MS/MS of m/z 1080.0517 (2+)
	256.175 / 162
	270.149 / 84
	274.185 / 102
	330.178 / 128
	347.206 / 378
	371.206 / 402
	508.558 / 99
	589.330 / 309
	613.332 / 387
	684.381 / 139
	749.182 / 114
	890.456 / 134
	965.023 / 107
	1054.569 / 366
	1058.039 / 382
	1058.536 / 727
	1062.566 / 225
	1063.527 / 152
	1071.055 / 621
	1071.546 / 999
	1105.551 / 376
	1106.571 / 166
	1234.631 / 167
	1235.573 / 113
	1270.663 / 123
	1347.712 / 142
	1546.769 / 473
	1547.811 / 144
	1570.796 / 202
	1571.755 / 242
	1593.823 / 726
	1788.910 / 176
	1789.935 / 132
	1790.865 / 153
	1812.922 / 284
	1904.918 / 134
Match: VRDLEAQLESQATELETAR
Probability: 90%
Molecular formula: C89H151N27O35 | Monoisotopic mass: 2158.0866 Da | Error: +1.0 ppm | Share of listed intensity explained: 57% | Bonds covered: 8 of 18 | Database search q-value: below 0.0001 | Source protein: Response regulator FrzS (frzS, Q1D4U9) | Residues whose order the peaks leave open: V1-R2, L4-E5, Q7-E9, S10-Q11, A12-E14, L15-E16, T17-R19
Fragment ions:
* 256.175 = b2
* 330.178 = y3-NH3
* 347.206 = y3
* 371.206 = b3
* 589.330 = y5
* 613.332 = b5
* 684.381 = b6
* 890.456 = y8
* 1054.569 = b9
* 1071.055 = prec-H2O²⁺
* 1071.546 = prec-NH3²⁺
* 1105.551 = y10
* 1546.769 = y14
* 1570.796 = b14
* 1788.910 = y16
* 1812.922 = b16

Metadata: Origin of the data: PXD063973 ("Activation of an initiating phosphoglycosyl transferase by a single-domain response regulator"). Organism of origin: Myxococcus xanthus DK 1622. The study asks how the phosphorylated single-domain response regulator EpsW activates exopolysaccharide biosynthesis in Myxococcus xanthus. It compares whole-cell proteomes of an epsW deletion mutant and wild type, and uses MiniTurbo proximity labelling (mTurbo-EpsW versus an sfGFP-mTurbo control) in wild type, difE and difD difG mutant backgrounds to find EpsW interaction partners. Sample conditions: strain: DK1622 background; material: cells. Enzyme: trypsin. Measured on Orbitrap Exploris 480 (HCD).